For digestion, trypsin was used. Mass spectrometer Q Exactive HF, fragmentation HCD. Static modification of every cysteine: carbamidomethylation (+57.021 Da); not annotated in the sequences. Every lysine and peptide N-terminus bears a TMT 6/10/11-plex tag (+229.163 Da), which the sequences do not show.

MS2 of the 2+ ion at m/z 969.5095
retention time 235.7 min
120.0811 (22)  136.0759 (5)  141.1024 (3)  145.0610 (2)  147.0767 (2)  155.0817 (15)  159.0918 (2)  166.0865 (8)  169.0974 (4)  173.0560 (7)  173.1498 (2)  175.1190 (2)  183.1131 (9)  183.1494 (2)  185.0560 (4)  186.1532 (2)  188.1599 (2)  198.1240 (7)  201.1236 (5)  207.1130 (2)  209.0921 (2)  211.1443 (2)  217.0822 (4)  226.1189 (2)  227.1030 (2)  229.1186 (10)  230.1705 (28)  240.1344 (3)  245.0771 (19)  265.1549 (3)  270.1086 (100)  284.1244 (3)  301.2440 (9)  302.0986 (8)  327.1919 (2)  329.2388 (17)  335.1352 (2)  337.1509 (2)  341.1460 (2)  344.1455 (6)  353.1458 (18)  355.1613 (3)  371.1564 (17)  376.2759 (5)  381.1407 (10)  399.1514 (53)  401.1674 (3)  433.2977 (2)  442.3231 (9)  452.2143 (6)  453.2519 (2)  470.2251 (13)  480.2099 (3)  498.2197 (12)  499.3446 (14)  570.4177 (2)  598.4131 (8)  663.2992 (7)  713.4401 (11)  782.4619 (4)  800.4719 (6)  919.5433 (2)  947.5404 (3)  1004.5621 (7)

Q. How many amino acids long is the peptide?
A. The peptide has 17 residues.

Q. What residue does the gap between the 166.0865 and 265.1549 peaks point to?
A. The peaks are 99.0684 apart, matching valine (V) with residue mass 99.0684.

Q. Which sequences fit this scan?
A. {"VLGVDSFGLSAPGDEVF": "99%"}

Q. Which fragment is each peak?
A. 166.09 [y1]; 265.15 [y2]; 663.30 [y6]; 329.24 [b1]; 442.32 [b2]; 499.34 [b3]; 598.41 [b4]; 713.44 [b5]; 800.47 [b6]; 947.54 [b7]; 1004.56 [b8]; 782.46 [b6-H2O]; 301.24 [a1]; 570.42 [a4]; 919.54 [a7]; 226.12 [internal APG]; 270.11 [internal PGD]; 302.10 [internal GDE]; 341.15 [internal APGD]; 344.15 [internal DEV]; 399.15 [internal PGDE]; 401.17 [internal GDEV]; 498.22 [internal PGDEV]; 120.08 [immonium F]; 230.17 [intact tag]

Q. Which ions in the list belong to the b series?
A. b1, b2, b3, b4, b5, b6, b7 and b8.

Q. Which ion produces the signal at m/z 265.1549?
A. The ion observed at m/z 265.1549 is y2. It represents the last 2 residues (VF), charge 1+.